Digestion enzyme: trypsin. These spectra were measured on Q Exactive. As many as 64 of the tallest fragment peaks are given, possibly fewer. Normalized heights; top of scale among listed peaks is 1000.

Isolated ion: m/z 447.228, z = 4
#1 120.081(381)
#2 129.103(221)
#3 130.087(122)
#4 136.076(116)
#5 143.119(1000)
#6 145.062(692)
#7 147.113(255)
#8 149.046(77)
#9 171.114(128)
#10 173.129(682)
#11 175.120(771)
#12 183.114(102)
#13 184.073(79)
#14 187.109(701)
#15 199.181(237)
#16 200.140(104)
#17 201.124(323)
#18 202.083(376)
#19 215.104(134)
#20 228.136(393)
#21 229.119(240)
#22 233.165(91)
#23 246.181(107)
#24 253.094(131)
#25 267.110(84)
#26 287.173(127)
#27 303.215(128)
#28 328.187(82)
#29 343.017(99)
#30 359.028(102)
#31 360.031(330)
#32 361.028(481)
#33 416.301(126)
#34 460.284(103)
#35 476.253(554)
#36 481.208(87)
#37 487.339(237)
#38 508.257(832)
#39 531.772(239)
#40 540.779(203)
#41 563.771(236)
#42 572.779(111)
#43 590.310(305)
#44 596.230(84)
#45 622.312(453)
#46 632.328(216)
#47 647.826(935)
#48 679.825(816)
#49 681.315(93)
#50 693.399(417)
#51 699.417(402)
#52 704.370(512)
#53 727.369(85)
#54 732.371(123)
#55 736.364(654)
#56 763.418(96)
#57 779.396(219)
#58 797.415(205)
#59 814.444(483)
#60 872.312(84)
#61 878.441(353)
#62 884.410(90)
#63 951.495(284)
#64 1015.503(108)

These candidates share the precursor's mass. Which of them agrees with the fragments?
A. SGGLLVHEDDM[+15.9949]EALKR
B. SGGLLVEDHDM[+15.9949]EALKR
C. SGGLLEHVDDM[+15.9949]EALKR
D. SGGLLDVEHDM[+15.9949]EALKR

The answer is SGGLLDVEHDM[+15.9949]EALKR, option D. Totals of matched b and y ions: 10 for A, 12 for B, 10 for C and 14 for D.

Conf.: 99%
Peaks accounted for:
175.120,y_1
303.215,y_2
416.301,y_3
487.339,y_4
763.418,y_6
878.441,y_7
1015.503,y_8
508.257,y_8²⁺
572.779,y_9²⁺
622.312,y_10²⁺
679.825,y_11²⁺
736.364,y_12²⁺
145.062,b_2
202.083,b_3
200.140,y_3-NH3²⁺
699.417,y_6-CH4SO
814.444,y_7-CH4SO
476.253,y_8-CH4SO²⁺
540.779,y_9-CH4SO²⁺
563.771,y_9-H2O²⁺
590.310,y_10-CH4SO²⁺
647.826,y_11-CH4SO²⁺
704.370,y_12-CH4SO²⁺
727.369,y_12-H2O²⁺
184.073,b_3-H2O
228.136,internal-GGL
328.187,internal-LDV
481.208,internal-DVEH